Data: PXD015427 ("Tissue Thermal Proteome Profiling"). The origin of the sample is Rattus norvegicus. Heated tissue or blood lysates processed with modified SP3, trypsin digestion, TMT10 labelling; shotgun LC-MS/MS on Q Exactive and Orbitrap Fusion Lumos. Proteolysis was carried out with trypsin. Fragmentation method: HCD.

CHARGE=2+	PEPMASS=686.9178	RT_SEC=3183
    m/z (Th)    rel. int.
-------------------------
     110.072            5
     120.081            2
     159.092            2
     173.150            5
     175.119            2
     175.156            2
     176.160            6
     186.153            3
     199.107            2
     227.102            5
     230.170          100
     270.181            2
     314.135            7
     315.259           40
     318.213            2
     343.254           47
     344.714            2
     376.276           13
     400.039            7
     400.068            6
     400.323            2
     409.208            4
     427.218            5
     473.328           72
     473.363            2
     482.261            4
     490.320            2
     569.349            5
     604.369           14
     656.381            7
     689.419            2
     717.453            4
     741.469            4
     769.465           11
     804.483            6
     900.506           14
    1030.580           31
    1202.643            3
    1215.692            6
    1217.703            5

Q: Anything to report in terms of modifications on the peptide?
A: The answer is yes: a TMT 6/10/11-plex tag on the N-terminus and a TMT 6/10/11-plex tag on K8.

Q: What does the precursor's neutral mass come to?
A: Neutral mass = 2 × (m/z − 1.00728) = 1371.821 Da.

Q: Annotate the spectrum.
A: y1 (376.28), y2 (473.33), y3 (604.37), y4 (717.45), y5 (804.48), y7 (1030.58), b1 (343.25), b3 (569.35), b4 (656.38), b5 (769.47), b6 (900.51), a1 (315.26), a5 (741.47), int. PE-CO (199.11), int. PE (227.10), int. PES (314.14), int. PESL (427.22), tag ion (230.17)

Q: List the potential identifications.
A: [+229.1629]-LPESLMPK[+229.1629] [high]

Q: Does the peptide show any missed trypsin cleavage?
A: It has none.

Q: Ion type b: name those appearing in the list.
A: b1, b3, b4, b5 and b6.